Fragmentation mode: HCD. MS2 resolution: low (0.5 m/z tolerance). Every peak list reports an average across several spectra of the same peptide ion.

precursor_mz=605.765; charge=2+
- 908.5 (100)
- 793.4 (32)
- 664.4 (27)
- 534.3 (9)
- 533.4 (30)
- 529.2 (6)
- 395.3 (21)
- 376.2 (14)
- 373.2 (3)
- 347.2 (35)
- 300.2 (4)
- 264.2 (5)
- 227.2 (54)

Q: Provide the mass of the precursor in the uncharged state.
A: Applying (m/z − 1.00728) × 2 yields 1209.515 Da.

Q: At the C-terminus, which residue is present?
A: Lysine, symbol K.

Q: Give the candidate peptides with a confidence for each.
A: GGGMDEMWLSK, probability 99%

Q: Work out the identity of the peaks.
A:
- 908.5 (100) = y7
- 793.4 (32) = y6
- 664.4 (27) = y5
- 534.3 (9) = y4 isotope
- 533.4 (30) = y4
- 529.2 (6) = b6-18
- 395.3 (21) = unknown
- 376.2 (14) = unknown
- 373.2 (3) = unknown
- 347.2 (35) = y3
- 300.2 (4) = unknown
- 264.2 (5) = unknown
- 227.2 (54) = unknown

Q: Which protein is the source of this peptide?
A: Acetolactate synthase isozyme 3 large subunit (ilvI, P00893), residues 560 to 570.